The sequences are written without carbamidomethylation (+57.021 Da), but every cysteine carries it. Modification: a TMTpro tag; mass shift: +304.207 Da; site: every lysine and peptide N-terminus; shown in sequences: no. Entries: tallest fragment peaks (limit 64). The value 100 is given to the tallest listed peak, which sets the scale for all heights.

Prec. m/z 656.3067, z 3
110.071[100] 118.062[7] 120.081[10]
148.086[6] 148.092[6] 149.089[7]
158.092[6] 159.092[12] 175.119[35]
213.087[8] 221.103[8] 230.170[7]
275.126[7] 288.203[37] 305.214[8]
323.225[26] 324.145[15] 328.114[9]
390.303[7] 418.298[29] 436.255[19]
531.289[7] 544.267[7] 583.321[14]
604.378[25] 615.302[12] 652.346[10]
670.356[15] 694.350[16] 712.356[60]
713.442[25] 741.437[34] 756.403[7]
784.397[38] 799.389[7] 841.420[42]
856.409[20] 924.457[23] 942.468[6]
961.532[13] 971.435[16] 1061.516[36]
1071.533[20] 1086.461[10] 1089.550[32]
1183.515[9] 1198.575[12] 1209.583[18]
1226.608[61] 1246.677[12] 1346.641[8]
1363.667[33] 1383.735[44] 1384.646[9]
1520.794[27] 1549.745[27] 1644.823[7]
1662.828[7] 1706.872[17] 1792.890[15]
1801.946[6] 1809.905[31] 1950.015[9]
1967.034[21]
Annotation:
y1 +R	175.119
y4 +MTH	544.267
y5 +A	615.302
y6 +P	712.356
y7 +S	799.389
y8 +G	856.409
y9 +N[Deamidated]	971.435
y10 +D	1086.461
y11 +P	1183.515
b1 +M	436.255
b2 +F	583.321
b3 +S	670.356
b4 +N	784.397
y1-NH3	158.092
y6-H2O	694.350
b3-H2O	652.346
a4	756.403
int. PDN[Deamidated]	328.114
Imm-H	110.071
Imm-F	120.081
tag ion	305.214
Top hit: MFSNPDN[Deamidated]GSPAMTHR 99%
Theoretical neutral mass: 1965.8998 Da; Bonds covered: 12 of 14; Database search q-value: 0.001; Source protein: Electrogenic sodium bicarbonate cotransporter 1 (Slc4a4, Q9JI66); Measured neutral mass: 1965.898 Da; Residues the ladder does not order: M12-H14

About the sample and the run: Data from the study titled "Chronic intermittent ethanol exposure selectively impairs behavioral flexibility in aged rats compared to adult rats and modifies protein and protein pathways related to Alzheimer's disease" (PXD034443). Sample species: Rattus norvegicus. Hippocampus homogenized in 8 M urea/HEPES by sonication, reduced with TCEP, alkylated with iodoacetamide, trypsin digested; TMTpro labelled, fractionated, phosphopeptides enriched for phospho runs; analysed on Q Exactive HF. The sample: material: hippocampus; time: aged (70 weeks old at start); tmt mix: ethanol gavage and water gavage rats; fraction: 24. Proteolysis was carried out with trypsin. Run on Q Exactive HF.